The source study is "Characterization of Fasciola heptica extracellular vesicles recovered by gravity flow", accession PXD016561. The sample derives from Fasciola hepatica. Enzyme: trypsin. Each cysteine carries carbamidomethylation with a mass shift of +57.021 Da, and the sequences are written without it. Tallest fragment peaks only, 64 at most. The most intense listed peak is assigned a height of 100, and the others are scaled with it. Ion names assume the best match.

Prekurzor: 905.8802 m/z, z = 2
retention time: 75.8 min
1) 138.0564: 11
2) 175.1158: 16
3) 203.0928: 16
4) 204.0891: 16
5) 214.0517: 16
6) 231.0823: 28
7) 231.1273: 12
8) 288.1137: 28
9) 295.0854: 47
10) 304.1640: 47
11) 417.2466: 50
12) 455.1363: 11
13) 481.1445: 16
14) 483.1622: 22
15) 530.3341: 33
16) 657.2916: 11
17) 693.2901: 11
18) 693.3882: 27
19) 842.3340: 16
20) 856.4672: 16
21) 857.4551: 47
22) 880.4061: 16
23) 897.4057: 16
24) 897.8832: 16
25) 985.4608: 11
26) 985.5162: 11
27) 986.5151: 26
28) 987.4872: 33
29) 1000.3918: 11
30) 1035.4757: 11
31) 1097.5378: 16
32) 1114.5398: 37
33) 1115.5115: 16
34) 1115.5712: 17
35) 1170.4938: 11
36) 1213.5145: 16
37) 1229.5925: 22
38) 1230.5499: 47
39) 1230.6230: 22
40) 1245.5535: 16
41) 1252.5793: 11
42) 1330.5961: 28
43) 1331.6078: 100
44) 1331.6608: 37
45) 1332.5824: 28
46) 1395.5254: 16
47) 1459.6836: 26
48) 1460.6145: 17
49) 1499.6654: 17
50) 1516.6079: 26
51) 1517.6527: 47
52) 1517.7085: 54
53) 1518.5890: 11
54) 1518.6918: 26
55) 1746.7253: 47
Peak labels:
175.1158  y1
231.0823  b2-CH4SO
295.0854  b2
304.1640  y2
417.2466  y3
481.1445  b4
530.3341  y4
657.2916  y10-NH3++
693.3882  y5
856.4672  y6
985.5162  y7
1097.5378  y8-NH3
1114.5398  y8
1229.5925  y9
1330.5961  y10
1459.6836  y11
1499.6654  y12-NH3
Candidate: M(ox)M(ox)GETDEEYYLIER
ID confidence: almost certain, 99%
Mods: oxidation on M1 and oxidation on M2 | Molecular formula: C76H115N17O30S2 | Calculated mass: 1809.7437 Da | Mass error: +1.2 ppm | Share of listed intensity explained: 33% | Neutral mass: 1809.746 Da | Residues whose order the peaks leave open: none